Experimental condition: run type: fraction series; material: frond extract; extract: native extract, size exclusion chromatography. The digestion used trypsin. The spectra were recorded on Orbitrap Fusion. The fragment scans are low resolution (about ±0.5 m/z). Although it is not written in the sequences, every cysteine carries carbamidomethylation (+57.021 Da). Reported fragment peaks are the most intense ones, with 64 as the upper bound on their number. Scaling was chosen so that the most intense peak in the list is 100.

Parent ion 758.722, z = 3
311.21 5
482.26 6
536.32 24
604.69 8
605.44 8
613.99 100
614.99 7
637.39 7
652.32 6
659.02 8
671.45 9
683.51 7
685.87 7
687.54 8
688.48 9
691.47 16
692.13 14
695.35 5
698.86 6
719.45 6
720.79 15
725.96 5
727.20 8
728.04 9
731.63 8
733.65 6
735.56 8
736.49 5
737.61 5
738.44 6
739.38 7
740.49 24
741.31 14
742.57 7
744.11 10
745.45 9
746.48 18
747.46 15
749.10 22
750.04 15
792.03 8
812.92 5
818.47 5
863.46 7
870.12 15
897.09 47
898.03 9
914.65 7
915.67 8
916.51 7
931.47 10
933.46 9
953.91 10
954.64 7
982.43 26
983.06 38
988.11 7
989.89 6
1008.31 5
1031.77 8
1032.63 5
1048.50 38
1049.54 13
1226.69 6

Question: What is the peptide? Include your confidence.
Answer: NPVGNPLAGIDPHEIVDTRPY [confident]

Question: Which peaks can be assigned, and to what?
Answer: 613.99 y_10^2, 897.09 y_16^2, 1048.50 b_11, 982.43 y_18^2, 536.32 y_4, 720.79 y_20^3, 870.12 b_17^2, 692.13 b_7, 1049.54 b_11 isotope, 953.91 y_17^2, 745.45 b_8-18, 671.45 y_11^2, 933.46 b_10, 688.48 y_19^3, 728.04 y_12^2, 792.03 y_14^2, 863.46 y_7, 1226.69 y_10, 482.26 b_5, 311.21 b_3

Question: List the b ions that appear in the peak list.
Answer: b3, b5, b7, b10, b11 and b17.

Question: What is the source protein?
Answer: Ferredoxin--nitrite reductase, chloroplastic (KP509_19G051000, A0A8T2SM98), residues 252 to 272.

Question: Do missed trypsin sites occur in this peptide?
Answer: Zero missed sites.